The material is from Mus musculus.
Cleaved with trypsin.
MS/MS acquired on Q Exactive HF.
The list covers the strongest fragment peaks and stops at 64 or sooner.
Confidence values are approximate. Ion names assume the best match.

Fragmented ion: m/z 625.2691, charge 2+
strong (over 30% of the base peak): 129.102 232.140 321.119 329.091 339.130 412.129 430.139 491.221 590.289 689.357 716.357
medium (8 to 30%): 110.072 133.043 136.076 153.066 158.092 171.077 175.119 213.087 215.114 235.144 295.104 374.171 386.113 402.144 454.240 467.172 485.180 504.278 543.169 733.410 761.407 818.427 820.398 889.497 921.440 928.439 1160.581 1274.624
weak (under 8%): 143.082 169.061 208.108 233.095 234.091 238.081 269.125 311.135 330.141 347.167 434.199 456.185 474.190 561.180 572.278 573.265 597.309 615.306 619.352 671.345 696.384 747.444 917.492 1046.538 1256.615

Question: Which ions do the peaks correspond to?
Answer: 133.043 imm(C(cam)); 158.092 y1-NH3; 169.061 b2; 175.119 y1; 215.114 y2-NH3; 232.140 y2; 233.095 int. TM; 329.091 b3; 330.141 y3-NH3; 347.167 y3; 402.144 a4; 412.129 b4-H2O; 430.139 b4; 434.199 y4; 474.190 y5-NH3; 491.221 y5; 543.169 b5-H2O; 561.180 b5; 572.278 y6-H2O; 573.265 y6-NH3; 590.289 y6; 671.345 y7-H2O; 689.357 y7; 820.398 y8; 921.440 y9

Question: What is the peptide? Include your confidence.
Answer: (pyro)-QGC(cam)TMVVGSDGR, near certain

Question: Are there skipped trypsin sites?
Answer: No, none.

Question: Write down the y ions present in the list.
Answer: y1, y2, y3, y4, y5, y6, y7, y8 and y9.

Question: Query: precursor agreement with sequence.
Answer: Theoretical m/z = 625.2686, thus error = +0.8 ppm.